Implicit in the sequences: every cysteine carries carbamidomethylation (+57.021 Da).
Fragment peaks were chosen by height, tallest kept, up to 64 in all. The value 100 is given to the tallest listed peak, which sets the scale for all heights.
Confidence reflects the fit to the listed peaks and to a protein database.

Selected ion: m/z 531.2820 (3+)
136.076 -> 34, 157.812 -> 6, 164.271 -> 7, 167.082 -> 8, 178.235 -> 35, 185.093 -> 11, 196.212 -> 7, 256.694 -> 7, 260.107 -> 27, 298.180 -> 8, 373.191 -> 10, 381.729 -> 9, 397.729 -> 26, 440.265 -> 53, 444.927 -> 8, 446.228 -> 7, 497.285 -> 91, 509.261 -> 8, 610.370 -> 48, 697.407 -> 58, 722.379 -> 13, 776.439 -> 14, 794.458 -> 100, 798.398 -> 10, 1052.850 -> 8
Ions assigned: [(440.27, "y4"), (497.29, "y5"), (610.37, "y6"), (697.41, "y7"), (794.46, "y8"), (397.73, "y8 2+"), (260.11, "b2"), (373.19, "b3"), (798.40, "b6"), (776.44, "y8-H2O"), (722.38, "y13-NH3 2+"), (167.08, "internal-PS-H2O"), (185.09, "internal-PS"), (136.08, "imm. Y")]
Best match: MQIYYVPSLGPAPR, 99%
PTMs: none | Mass error: +0.8 ppm | Share of listed intensity explained: 82% | Bond coverage: 7 of 13 | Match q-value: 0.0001 | From protein: Nucleolar protein 10 (LOC113501403, A0A7E5WCF9) | Protein positions: 336-349 | Protein's organism: Trichoplusia ni | Observed mass: 1590.824 Da

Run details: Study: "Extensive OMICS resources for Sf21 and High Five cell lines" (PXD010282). Species in the dataset: Spodoptera frugiperda and Trichoplusia ni. Recorded for this sample: strain: High Five; material: cells; extract: tryptic peptides, high pH reversed-phase prefractionated; method: MaxQuant Andromeda peak list, HCD FTMS. For digestion, trypsin was used. Fragments with a clear isotope pattern were recalculated as singly charged ions.